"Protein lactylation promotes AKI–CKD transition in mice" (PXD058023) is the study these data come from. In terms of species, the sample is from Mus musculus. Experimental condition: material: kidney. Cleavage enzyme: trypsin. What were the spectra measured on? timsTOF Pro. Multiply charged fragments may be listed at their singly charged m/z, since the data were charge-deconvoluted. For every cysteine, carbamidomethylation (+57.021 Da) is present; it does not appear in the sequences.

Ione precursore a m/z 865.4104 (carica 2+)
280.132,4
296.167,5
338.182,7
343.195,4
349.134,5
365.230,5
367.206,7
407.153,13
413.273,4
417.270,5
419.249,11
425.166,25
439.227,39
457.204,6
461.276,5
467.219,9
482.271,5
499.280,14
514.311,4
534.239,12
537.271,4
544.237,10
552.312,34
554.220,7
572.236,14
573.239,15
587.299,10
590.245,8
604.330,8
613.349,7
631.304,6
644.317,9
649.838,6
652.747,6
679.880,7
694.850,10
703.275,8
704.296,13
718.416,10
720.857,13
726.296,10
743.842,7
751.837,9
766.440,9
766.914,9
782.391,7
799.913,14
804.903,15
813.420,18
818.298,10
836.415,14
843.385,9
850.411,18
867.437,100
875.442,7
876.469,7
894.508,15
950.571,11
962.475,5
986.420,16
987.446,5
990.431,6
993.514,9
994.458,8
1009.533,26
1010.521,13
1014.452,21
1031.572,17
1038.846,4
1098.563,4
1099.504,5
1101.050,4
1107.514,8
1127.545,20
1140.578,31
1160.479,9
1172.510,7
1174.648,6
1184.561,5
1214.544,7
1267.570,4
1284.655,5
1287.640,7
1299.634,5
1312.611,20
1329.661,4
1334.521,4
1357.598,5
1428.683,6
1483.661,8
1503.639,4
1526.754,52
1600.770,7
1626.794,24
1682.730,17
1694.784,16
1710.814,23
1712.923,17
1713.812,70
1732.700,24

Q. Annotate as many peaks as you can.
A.
y2	338.182
y3	439.227
y4	552.312
y5	766.440
y6	894.508
y7	1009.533
y8	1140.578
y9	1287.640
y9^2	644.317
y10^2	694.850
y12	1600.770
b5	590.245
y11-NH3^2	743.842
b4-H2O	425.166
b5-H2O	572.236
b6-H2O	703.275
b7-H2O	818.298
b9-H2O	1160.479

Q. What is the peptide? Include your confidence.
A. EPDTFMDQK(+86.04)ITYR (90%)

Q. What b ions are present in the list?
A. b5.